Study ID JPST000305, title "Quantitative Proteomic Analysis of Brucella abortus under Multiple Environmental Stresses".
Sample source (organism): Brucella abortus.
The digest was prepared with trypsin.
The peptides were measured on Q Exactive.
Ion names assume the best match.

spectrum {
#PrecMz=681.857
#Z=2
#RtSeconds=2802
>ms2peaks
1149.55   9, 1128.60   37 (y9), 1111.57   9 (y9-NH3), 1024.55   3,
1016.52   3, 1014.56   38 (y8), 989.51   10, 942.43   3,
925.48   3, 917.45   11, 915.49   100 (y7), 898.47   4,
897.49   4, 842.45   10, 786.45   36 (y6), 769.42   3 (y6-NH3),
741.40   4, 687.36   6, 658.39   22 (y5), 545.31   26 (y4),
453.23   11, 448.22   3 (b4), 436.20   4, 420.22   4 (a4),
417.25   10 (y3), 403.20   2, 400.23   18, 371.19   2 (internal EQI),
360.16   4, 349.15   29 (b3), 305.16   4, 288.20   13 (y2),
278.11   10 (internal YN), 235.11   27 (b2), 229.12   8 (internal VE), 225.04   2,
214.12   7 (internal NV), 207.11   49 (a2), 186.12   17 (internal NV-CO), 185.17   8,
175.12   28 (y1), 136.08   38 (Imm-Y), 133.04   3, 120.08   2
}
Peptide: AYNVEQIQELR
Confidence: 99%
Formula: C59H95N17O20
Matched intensity: 80%
Protein: RepA, replication protein RepA (repA, Q576C7)
Residues: 83-93
Neutral mass: 1361.699 Da
Further peaks fit a co-eluting peptide: VLC(+57.02)FTNNIPQR, 2+, precursor 681.36. Ions: 400.23 is y3 | 741.40 is y6 | 842.45 is y7 | 989.51 is y8 | 1149.55 is y9